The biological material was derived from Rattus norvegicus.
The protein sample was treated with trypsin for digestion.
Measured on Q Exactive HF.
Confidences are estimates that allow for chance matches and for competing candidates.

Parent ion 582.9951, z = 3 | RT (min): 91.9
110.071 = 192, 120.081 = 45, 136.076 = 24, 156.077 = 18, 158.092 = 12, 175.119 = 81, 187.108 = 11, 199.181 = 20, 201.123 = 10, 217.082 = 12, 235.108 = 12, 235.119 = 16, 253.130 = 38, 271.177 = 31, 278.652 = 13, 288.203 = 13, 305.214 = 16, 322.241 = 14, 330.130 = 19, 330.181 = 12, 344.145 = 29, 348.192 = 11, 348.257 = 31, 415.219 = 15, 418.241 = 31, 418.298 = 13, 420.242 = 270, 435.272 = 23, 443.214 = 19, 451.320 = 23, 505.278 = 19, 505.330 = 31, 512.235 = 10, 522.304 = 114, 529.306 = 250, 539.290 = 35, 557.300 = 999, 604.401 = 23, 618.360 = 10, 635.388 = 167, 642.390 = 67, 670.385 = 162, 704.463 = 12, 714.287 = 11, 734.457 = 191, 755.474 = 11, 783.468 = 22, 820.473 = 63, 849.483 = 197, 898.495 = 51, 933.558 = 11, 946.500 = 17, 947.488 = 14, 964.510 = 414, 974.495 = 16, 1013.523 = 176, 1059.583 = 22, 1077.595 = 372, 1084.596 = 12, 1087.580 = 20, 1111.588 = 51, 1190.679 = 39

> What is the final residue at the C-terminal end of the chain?
The residue is arginine (R).

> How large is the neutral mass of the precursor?
1745.963 Da, found by subtracting 1.00728 from the m/z and multiplying the difference by 3.

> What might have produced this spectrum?
(tmtpro)-DHIIDDVISFIR (99%)

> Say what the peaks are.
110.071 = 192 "imm H", 120.081 = 45 "imm F", 136.076 = 24 "?", 156.077 = 18 "?", 158.092 = 12 "y1-NH3", 175.119 = 81 "y1", 187.108 = 11 "?", 199.181 = 20 "?", 201.123 = 10 "internal-IS", 217.082 = 12 "?", 235.108 = 12 "internal-SF", 235.119 = 16 "?", 253.130 = 38 "?", 271.177 = 31 "y2-NH3", 278.652 = 13 "?", 288.203 = 13 "y2", 305.214 = 16 "intact tag", 322.241 = 14 "?", 330.130 = 19 "internal-DDV", 330.181 = 12 "internal-ISF-H2O", 344.145 = 29 "internal-IDD", 348.192 = 11 "internal-ISF", 348.257 = 31 "?", 415.219 = 15 "internal-DVIS", 418.241 = 31 "y3-NH3", 418.298 = 13 "?", 420.242 = 270 "b1", 435.272 = 23 "y3", 443.214 = 19 "internal-IDDV", 451.320 = 23 "?", 505.278 = 19 "y4-NH3", 505.330 = 31 "?", 512.235 = 10 "?", 522.304 = 114 "y4", 529.306 = 250 "a2", 539.290 = 35 "b2-H2O", 557.300 = 999 "b2", 604.401 = 23 "?", 618.360 = 10 "y5-NH3", 635.388 = 167 "y5", 642.390 = 67 "a3", 670.385 = 162 "b3", 704.463 = 12 "?", 714.287 = 11 "?", 734.457 = 191 "y6", 755.474 = 11 "a4", 783.468 = 22 "b4", 820.473 = 63 "?", 849.483 = 197 "y7", 898.495 = 51 "b5", 933.558 = 11 "?", 946.500 = 17 "y8-H2O", 947.488 = 14 "y8-NH3", 964.510 = 414 "y8", 974.495 = 16 "?", 1013.523 = 176 "b6", 1059.583 = 22 "y9-H2O", 1077.595 = 372 "y9", 1084.596 = 12 "?", 1087.580 = 20 "?", 1111.588 = 51 "?", 1190.679 = 39 "y10"

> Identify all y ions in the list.
y1, y2, y3, y4, y5, y6, y7, y8, y9 and y10.

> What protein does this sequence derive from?
Complement component C9 (C9, Q62930), residues 427 to 438.

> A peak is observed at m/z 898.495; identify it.
Ion b5 is the peak at m/z 898.495: the first 5 residues (DHIID), charge 1+.

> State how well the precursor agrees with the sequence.
The calculated m/z equals 582.9952; accordingly, the error equals -0.1 ppm.